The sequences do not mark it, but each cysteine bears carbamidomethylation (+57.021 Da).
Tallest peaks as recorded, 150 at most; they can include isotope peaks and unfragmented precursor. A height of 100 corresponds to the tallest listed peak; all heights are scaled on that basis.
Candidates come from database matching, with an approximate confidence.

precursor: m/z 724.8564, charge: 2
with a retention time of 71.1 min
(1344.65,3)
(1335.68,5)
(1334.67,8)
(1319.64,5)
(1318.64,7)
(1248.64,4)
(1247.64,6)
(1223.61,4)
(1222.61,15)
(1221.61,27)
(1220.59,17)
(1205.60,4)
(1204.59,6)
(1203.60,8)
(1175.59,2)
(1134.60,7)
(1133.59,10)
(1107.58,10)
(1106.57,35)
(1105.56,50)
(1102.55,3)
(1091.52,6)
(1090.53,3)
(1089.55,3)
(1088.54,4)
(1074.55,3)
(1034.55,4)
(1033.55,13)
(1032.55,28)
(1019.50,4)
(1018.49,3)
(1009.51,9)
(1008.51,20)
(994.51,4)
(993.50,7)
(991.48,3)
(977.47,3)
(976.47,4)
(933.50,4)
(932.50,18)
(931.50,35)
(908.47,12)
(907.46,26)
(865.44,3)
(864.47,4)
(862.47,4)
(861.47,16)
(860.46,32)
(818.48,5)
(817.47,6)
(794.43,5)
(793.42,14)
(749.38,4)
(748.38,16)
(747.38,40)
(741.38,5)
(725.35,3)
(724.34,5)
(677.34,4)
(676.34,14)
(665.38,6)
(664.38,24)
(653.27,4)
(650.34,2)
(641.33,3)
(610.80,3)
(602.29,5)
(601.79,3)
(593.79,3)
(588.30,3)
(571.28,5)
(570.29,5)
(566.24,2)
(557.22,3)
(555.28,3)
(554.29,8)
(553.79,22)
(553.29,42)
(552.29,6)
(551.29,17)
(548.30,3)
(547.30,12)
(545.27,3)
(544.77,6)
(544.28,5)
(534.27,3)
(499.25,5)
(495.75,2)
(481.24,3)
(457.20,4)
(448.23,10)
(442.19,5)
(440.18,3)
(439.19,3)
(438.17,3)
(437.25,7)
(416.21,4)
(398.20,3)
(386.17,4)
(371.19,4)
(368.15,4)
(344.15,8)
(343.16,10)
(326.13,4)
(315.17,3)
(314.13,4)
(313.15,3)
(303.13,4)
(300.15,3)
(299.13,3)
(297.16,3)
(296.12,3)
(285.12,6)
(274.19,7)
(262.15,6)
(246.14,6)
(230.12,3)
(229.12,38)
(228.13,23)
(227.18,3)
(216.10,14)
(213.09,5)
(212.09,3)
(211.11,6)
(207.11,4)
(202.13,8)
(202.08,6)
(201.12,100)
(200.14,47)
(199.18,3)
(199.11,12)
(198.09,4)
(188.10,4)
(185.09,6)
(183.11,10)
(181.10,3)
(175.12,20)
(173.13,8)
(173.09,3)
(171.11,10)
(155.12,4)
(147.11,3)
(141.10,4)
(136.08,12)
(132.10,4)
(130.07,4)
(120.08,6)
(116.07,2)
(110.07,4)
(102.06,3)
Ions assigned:
y1 +R 175.12
y2 +V 274.19
y3 +Y 437.25
y4 +N 551.29
y5 +L 664.38
y6 +E 793.42
y7 +N 907.46
y8 +T 1008.51
y9 +P 1105.56
y9^2 553.29
y10 +D 1220.59
y10^2 610.80
b2 +DI 229.12
b3 +D 344.15
y4-NH3 534.27
y8-NH3 991.48
y8-H2O^2 495.75
y9-NH3 1088.54
y9-H2O^2 544.28
y9-NH3^2 544.77
y10-H2O^2 601.79
y10-NH3^2 602.29
b2-H2O 211.11
b3-H2O 326.13
a2 201.12
int(PT-CO) 171.11
int(PT-H2O) 181.10
int(DP-CO) 185.09
int(TN-CO) 188.10
int(TN-H2O) 198.09
int(PT) 199.11
int(LN-CO) 200.14
int(DP) 213.09
int(TN) 216.10
int(LN) 228.13
int(DPT-H2O) 296.12
int(PTN) 313.15
int(DPT) 314.13
int(PTNE) 442.19
int(PTNEL) 555.28
Imm-E 102.06
Imm-Y 136.08
a2 13C 202.13
b2 13C 230.12
y9-NH3^2 13C 545.27
y9^2 13C 553.79
y9^2 13C2 554.29
y5 13C 665.38
y6 13C 794.43
y7 13C 908.47
y8 13C 1009.51
y9-NH3 13C 1089.55
y9 13C 1106.57
y9 13C2 1107.58
Match: DIDPTNELNYVR
Certainty: high, 99%
Error: +2.7 ppm
Bond coverage: 10 of 11
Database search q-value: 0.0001
Protein: Dynein light chain roadblock (GL50803_0015124, A8BDA9)
Location: 59-70
Organism: Giardia intestinalis
Neutral mass: 1447.698 Da
Order not shown by the fragments: D1-I2

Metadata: The biological material was derived from Giardia lamblia ATCC 50803. Conditions of this sample: material: trophozoite cells; medium: TYI-S-33; strain: WB-C6; genotype: parental, metronidazole sensitive. Digestion of the proteins employed trypsin. The spectra come from Q Exactive Plus, and fragmentation was by HCD.